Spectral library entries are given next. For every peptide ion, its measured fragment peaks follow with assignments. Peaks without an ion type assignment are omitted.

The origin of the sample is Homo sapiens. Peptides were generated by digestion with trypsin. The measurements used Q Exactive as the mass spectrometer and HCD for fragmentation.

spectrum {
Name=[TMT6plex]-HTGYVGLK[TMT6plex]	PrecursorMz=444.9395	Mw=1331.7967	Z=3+
376.276; 100% y1
546.381; 99% y3
525.298; 74% b3
136.076; 67% imm. Y
230.170; 54% intact tag
688.362; 41% b4
660.367; 36% a4
367.229; 34% b1
263.153; 25% b3^2
225.637; 22% b2-H2O^2
254.147; 22% b3-H2O^2
489.360; 21% y2
645.450; 13% y4
468.276; 12% b2
234.642; 12% b2^2
507.287; 9% b3-H2O
339.234; 8% a1
184.118; 8% b1^2
844.452; 5% b6
440.282; 2% a2
344.684; 2% b4^2
}
Conf.: confident, 99%